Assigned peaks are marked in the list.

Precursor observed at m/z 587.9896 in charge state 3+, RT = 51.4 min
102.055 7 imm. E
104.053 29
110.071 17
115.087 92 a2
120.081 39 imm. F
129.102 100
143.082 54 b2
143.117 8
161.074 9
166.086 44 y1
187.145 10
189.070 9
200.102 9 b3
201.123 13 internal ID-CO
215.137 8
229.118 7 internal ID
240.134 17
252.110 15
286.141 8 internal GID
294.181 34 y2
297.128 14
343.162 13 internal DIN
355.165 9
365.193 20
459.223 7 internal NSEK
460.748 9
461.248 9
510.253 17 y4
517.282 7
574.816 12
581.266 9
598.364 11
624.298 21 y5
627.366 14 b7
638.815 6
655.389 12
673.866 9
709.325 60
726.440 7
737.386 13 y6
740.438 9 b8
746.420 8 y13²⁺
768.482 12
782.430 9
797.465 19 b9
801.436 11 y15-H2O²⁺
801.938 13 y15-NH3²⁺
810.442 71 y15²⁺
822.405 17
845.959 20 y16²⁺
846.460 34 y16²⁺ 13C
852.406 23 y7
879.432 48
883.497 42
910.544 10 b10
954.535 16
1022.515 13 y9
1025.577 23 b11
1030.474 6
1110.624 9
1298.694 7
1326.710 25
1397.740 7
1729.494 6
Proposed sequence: AAGASRIIGIDINSEKF, probability 99%
PTMs: none; Chemical formula: C77H128N22O25; Monoisotopic mass: 1760.9421 Da; Mass error: +2.8 ppm; Bonds covered: 13 of 16; Protein match: All-trans-retinol dehydrogenase [NAD(+)] ADH4 (ADH4, P08319); Location: 219-235; Organism: Homo sapiens; Precursor neutral mass: 1760.947 Da

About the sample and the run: The sample is from Homo sapiens. Fragmentation type: HCD.